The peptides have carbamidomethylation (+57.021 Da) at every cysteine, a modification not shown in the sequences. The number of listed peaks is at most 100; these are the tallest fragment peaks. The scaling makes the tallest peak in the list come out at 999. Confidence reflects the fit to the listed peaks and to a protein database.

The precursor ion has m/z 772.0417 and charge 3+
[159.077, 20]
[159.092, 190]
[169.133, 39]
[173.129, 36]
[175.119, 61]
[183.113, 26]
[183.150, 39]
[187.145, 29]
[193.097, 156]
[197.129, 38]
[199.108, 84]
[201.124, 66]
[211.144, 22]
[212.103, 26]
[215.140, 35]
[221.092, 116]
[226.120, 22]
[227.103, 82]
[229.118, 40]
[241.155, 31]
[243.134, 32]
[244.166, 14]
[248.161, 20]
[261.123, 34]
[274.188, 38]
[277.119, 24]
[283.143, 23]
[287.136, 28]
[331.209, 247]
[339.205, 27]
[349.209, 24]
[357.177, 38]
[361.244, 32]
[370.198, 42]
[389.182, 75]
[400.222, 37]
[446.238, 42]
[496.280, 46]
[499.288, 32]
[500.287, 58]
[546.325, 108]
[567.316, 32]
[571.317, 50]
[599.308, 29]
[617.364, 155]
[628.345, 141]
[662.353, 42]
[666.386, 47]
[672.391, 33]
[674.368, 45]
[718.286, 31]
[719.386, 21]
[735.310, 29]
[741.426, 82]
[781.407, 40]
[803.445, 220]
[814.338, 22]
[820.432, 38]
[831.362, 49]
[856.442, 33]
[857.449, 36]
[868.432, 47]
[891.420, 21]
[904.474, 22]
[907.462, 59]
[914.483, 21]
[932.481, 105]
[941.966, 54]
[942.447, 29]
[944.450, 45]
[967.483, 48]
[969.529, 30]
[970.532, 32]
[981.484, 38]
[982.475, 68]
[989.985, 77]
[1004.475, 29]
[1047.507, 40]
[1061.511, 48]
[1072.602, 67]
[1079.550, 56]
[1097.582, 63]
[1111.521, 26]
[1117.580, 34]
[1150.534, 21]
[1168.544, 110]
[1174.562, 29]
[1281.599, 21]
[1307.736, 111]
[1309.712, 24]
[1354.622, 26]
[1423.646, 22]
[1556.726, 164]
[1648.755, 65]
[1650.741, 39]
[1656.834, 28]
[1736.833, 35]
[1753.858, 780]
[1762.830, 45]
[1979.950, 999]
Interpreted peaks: 361.24 [y3] | 546.33 [y5] | 617.36 [y6] | 803.45 [y7] | 932.48 [y8] | 1079.55 [y9] | 1281.60 [y11] | 201.12 [b2] | 400.22 [b4] | 499.29 [b5] | 662.35 [b6] | 904.47 [b8] | 914.48 [y8-H2O] | 183.11 [b2-H2O] | 173.13 [a2] | 244.17 [a3] | 159.09 [immonium W]
Peptide: LSAQVYLEESDFEWAGQTLK (good, 90%)
Mods: none; Chemical formula: C105H156N24O35; Theoretical neutral mass: 2313.1165 Da; Mass error: -5.7 ppm; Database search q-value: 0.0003; Protein's organism: Sordaria macrospora; Order taken from the database: L1-S2, A3-Q4, L7-E8, S10-D11, G16-Q17, T18-K20

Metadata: Derived from Sordaria macrospora. Recorded for this sample: material: mycelium; medium: biomalt maize medium (BMM), liquid; time: 3 days growth; extract: anti-TagRFP-T pulldown, in-gel tryptic digest. Proteins were digested with trypsin. The instrument was Q Exactive HF. The software merged each recognised isotope cluster into one peak at charge 1.